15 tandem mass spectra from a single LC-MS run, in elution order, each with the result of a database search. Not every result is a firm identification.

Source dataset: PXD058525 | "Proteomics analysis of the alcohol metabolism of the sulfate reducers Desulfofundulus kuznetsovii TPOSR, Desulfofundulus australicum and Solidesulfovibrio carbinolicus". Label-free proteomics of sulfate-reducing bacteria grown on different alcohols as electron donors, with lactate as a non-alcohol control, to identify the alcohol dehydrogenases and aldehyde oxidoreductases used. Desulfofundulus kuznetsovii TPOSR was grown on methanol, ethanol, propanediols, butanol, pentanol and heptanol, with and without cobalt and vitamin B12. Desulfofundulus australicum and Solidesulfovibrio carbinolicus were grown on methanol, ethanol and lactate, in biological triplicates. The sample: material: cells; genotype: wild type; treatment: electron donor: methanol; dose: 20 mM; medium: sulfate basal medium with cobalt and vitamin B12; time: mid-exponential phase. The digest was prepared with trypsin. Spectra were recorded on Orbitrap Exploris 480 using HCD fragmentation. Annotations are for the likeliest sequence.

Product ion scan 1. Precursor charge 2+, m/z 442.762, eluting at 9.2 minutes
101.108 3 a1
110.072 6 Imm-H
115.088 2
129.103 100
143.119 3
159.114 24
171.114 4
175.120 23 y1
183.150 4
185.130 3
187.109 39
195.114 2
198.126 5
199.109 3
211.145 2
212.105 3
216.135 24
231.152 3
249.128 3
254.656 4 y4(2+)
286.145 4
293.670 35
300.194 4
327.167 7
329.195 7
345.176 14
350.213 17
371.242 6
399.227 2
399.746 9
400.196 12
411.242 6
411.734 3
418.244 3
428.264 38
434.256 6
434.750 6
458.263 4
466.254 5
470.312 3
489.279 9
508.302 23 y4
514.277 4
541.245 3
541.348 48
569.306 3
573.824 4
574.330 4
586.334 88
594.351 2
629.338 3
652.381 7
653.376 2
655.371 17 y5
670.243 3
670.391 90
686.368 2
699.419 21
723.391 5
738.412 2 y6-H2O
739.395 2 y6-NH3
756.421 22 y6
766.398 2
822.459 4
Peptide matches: {"KTFPHVR": 0.90}
Modified residues: none | Calculated mass: 883.5028 Da | Precursor neutral mass: 883.509 Da

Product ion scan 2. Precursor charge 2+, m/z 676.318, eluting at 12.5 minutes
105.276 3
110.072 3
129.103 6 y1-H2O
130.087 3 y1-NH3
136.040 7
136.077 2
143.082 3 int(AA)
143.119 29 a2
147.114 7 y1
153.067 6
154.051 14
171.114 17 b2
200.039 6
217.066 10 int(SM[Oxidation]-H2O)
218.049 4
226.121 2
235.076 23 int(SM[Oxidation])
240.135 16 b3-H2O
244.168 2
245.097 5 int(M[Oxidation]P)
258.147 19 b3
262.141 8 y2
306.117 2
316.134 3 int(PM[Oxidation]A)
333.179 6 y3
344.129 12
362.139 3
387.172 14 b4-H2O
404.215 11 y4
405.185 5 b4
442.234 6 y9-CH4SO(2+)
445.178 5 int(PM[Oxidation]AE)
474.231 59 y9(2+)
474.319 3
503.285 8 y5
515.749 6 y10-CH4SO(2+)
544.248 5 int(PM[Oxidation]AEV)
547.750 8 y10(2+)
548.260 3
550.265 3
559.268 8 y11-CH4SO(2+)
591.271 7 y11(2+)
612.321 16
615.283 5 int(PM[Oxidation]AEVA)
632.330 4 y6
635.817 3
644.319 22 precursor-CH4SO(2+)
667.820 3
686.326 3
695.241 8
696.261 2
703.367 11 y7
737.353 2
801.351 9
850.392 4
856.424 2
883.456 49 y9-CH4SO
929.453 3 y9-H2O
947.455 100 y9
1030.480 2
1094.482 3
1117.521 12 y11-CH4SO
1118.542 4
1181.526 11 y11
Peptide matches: {"AVSM[Oxidation]PM[Oxidation]AEVAADK": 0.99}
Modified residues: oxidation on M4 and oxidation on M6 | Calculated mass: 1350.6159 Da | Precursor neutral mass: 1350.621 Da

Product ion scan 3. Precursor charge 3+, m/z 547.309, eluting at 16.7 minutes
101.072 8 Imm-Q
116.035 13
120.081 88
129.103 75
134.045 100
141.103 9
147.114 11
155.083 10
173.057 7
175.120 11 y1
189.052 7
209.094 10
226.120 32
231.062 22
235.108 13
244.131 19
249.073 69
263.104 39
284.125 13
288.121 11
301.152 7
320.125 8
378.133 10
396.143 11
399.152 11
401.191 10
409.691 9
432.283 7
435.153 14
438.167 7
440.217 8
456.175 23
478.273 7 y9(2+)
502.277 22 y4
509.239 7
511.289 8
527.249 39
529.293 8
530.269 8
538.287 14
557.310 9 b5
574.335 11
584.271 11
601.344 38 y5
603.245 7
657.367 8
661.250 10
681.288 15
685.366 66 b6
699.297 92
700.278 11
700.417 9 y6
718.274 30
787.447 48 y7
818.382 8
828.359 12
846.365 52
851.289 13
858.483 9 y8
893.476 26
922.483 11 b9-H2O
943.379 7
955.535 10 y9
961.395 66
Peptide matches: {"ARIDTQPASVVQQAR": 0.90}
Modified residues: none | Calculated mass: 1638.8802 Da | Precursor neutral mass: 1638.905 Da

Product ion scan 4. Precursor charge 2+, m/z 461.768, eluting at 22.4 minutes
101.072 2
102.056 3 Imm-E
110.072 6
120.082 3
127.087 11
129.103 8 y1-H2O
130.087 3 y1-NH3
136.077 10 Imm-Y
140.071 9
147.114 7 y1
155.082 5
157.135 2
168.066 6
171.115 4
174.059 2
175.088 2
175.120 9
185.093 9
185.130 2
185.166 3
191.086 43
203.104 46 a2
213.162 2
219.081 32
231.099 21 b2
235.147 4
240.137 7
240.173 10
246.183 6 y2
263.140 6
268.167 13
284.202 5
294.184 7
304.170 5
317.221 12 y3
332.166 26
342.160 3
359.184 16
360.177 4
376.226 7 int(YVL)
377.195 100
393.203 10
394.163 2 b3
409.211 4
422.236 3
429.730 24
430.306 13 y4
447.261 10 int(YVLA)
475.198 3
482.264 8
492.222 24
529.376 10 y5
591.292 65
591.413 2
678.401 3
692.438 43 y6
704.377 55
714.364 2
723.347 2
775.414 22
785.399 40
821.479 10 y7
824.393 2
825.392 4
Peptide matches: {"TEYVLAVK": 0.99}
Modified residues: none | Calculated mass: 921.5171 Da | Precursor neutral mass: 921.521 Da

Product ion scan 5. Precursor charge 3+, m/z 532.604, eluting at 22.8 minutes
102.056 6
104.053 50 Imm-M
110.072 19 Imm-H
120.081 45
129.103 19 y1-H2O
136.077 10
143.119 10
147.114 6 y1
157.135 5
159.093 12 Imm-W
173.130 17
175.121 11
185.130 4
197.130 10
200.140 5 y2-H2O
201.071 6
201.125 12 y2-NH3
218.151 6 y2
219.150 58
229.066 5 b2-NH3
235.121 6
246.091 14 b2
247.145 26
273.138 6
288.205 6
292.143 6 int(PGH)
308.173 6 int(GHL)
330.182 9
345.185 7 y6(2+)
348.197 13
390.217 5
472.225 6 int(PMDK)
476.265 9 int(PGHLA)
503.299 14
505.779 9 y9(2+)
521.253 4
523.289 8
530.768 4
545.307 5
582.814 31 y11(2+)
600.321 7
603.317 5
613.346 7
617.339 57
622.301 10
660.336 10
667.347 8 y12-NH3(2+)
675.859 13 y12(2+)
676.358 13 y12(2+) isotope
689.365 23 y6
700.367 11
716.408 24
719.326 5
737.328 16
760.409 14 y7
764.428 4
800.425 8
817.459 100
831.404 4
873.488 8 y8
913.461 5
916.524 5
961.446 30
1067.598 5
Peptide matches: {"MNWPGHLAPMDKAK": 0.99}
Modified residues: none | Calculated mass: 1594.7748 Da | Precursor neutral mass: 1594.790 Da
Likely interfering peptide: FVTVNGALSR (2+, m/z 532.30): y1 = 175.121, b2 = 247.145, y5 = 503.299, y6 = 617.339, y7 = 716.408, y8 = 817.459, y9 = 916.524

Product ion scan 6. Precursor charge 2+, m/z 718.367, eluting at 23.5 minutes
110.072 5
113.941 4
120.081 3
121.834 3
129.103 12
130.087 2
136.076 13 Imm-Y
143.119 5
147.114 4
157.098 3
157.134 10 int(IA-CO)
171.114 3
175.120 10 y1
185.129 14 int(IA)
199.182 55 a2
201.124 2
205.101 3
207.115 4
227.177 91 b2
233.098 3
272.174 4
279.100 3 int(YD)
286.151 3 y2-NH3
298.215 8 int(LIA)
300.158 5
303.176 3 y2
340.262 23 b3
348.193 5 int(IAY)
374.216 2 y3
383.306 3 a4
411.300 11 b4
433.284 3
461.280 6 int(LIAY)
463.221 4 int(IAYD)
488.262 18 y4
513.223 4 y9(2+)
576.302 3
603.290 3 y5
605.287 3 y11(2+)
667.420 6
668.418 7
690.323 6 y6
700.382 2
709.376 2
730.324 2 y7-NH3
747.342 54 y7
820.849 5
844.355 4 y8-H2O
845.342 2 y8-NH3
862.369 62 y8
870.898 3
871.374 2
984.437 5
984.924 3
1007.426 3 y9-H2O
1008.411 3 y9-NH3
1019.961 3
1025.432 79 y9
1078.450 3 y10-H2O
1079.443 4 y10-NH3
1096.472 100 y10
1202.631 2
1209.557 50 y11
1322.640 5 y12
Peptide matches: {"ILIAYDGSDNAQR": 0.99}
Modified residues: none | Calculated mass: 1434.7103 Da | Precursor neutral mass: 1434.719 Da

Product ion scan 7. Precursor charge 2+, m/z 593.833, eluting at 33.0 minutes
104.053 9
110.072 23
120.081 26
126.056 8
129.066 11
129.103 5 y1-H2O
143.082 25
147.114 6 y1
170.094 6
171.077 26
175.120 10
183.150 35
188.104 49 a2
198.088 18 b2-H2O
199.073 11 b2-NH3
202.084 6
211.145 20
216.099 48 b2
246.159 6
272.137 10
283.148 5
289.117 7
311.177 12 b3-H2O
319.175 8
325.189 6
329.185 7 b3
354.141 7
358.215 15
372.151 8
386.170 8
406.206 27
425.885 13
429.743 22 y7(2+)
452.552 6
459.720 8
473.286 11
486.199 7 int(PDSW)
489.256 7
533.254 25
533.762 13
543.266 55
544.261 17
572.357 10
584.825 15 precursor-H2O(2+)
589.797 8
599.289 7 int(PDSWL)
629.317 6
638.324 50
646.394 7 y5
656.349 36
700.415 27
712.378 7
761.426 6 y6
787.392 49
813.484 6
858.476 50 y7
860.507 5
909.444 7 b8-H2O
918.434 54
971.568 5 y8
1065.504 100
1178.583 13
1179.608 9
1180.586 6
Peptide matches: {"QSIPDSWLIK": 0.99}
Modified residues: none | Calculated mass: 1185.6394 Da | Precursor neutral mass: 1185.651 Da
Likely interfering peptide: NTSSNPIFMMIHSGSR (3+, m/z 593.62): y1 = 175.120, y3 = 319.175, y4 = 406.206, y5 = 543.266, y6 = 656.349, y7 = 787.392, y8 = 918.434, y9 = 1065.504, y10 = 1178.583

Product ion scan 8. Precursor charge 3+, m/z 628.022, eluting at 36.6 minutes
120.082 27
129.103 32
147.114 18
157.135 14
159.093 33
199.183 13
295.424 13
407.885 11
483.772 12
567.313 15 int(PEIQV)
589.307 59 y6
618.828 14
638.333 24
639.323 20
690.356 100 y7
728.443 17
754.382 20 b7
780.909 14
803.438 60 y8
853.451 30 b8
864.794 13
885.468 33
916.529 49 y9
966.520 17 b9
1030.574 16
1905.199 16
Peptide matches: {"ATNPEIQVILLTGQAGTR": 0.90}
Modified residues: none | Calculated mass: 1881.0320 Da | Precursor neutral mass: 1881.044 Da

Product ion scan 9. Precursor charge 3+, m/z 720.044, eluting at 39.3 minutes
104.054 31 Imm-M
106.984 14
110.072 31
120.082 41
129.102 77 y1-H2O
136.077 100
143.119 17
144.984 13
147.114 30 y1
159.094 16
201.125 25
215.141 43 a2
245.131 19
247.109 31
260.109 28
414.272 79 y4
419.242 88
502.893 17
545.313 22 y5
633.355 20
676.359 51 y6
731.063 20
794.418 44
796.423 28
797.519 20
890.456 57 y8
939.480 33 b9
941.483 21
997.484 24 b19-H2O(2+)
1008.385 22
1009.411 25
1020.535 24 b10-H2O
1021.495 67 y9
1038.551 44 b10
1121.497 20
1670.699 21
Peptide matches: {"EIAADKPDVVVMDVMMPGLK": 0.90}
Modified residues: none | Calculated mass: 2157.0884 Da | Precursor neutral mass: 2157.110 Da

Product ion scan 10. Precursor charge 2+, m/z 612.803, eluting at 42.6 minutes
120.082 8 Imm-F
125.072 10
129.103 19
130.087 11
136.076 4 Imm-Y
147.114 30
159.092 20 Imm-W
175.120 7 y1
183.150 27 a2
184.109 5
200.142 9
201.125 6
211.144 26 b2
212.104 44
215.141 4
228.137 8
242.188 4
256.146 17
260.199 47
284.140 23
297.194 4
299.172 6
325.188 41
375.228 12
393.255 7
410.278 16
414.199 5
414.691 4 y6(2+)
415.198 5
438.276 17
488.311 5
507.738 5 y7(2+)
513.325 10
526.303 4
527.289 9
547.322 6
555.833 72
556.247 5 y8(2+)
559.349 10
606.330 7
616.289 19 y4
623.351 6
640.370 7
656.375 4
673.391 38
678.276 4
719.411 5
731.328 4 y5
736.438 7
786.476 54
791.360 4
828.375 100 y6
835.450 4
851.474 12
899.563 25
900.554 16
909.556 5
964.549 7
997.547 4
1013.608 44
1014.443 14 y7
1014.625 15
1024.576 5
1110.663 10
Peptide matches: {"LPWPDYFMR": 0.99}
Modified residues: none | Calculated mass: 1223.5798 Da | Precursor neutral mass: 1223.591 Da
Likely interfering peptide: LPNILNALDIK (2+, m/z 612.38): y1 = 147.114, y2 = 260.199, b3 = 325.188, y3 = 375.228, b4 = 438.276, y4 = 488.311, y5 = 559.349, y6 = 673.391, b7 = 736.438, y7 = 786.476, y8 = 899.563, b9 = 964.549, y9 = 1013.608, y10 = 1110.663

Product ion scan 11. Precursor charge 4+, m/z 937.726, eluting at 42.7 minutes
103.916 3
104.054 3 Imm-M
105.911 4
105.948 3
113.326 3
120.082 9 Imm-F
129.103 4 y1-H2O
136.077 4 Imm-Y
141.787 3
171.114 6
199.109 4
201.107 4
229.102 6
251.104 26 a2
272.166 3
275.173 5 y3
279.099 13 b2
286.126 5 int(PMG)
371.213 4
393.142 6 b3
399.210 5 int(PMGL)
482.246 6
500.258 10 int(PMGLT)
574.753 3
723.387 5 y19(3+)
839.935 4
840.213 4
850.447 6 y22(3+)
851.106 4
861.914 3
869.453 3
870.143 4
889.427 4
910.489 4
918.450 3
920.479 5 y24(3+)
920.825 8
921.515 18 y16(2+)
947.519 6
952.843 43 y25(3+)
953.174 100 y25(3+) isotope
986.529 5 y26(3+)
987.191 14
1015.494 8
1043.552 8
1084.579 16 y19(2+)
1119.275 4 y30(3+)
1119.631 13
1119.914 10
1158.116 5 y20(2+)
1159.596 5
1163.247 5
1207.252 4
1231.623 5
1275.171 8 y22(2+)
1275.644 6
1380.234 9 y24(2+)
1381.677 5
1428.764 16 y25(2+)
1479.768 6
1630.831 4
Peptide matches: {"DYNPMGLTPPISFFPNDHRPNMSVIIYKVEAGK": 0.90}
Modified residues: none | Calculated mass: 3746.8589 Da | Precursor neutral mass: 3746.875 Da

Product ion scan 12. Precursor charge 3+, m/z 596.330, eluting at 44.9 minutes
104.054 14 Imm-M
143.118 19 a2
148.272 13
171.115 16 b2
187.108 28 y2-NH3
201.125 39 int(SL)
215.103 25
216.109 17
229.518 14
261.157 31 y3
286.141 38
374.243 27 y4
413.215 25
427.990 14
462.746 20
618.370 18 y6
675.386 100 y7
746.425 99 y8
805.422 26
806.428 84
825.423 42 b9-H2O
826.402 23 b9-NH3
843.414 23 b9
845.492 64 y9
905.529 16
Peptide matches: {"LGGNSLAETVVAGMIIGGK": 0.90}
Modified residues: none | Calculated mass: 1785.9659 Da | Precursor neutral mass: 1785.968 Da

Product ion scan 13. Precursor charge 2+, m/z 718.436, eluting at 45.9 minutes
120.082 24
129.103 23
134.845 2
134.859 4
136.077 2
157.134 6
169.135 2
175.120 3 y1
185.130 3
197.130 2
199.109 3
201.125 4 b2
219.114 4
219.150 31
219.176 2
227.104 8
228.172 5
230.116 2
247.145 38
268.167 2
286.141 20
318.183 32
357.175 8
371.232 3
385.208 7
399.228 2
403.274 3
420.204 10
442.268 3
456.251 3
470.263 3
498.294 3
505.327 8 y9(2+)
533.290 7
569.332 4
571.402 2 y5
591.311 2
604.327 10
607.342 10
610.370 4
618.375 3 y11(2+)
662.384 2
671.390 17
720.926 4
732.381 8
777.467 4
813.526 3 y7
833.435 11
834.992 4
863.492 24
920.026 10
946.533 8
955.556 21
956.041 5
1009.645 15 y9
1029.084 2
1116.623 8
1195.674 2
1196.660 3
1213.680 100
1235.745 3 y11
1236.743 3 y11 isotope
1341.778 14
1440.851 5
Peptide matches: {"LSPEPVELLALVR": 0.90}
Modified residues: none | Calculated mass: 1434.8446 Da | Precursor neutral mass: 1434.857 Da
Likely interfering peptide: VFAIGDIVKPGLLTQAIGMGR (3+, m/z 719.42): b2 = 247.145, b3 = 318.183, y4 = 420.204, y5 = 533.290, y6 = 604.327, y8 = 833.435, y11 = 1116.623, y12 = 1213.680, y13 = 1341.778, y14 = 1440.851

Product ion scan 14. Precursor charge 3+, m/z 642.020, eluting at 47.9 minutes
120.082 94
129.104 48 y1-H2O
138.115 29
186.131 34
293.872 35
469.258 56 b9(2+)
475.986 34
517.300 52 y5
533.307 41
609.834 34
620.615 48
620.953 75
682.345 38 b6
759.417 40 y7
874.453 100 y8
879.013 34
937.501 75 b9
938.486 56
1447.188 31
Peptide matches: {"AKMHDVLAALDELLEAGK": 0.90}
Modified residues: none | Calculated mass: 1923.0135 Da | Precursor neutral mass: 1923.038 Da

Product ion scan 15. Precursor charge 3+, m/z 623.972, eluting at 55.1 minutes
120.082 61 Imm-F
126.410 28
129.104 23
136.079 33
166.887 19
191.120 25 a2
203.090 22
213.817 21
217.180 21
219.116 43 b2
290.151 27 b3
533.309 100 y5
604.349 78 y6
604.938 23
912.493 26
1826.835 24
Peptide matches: {"FAAMAEIMGENTAGLSTR": 0.60}
Precursor neutral mass: 1868.894 Da